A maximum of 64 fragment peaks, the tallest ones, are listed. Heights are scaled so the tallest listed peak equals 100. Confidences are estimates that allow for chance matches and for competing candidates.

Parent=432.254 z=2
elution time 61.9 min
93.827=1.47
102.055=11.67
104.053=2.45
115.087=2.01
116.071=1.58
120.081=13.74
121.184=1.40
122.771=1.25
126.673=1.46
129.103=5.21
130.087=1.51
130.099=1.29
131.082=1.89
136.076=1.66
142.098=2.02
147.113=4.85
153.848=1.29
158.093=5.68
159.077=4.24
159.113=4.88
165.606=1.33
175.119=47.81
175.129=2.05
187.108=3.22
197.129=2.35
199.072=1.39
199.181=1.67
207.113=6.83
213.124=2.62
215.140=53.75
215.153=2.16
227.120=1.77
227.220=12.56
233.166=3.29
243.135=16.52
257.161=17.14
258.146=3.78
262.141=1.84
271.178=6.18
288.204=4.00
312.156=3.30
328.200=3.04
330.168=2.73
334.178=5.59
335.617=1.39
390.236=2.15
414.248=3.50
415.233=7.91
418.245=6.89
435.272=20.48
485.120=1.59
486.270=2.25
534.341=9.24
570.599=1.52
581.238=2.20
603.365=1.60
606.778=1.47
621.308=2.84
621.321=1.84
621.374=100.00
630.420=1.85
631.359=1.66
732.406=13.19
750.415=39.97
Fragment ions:
621.374 y5
215.140 a2
175.119 y1
750.415 y6
435.272 y3
243.135 b2
120.081 imm(F)
732.406 y6-H2O
102.055 imm(E)
534.341 y4
418.245 y3-NH3
271.178 y2-NH3
158.093 y1-NH3
334.178 int. SVF
159.113 int. SV-CO
288.204 y2
312.156 b3-H2O
187.108 int. SV
330.168 b3
603.365 y5-H2O
Likeliest peptide: LESVFLR
Confidence: near certain
Mods: none | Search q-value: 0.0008 | Protein match: Rho guanine nucleotide exchange factor 1 isoform X1 (arhgef1, A0A8M9P7X5) | Position in protein: 816-822 | Taxon: Danio rerio | Order not shown by the fragments: none

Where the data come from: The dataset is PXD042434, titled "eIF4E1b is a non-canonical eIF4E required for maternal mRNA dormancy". This sample is of Danio rerio origin. Peptides were produced with trypsin as the protease. The technique used to fragment the peptides was HCD.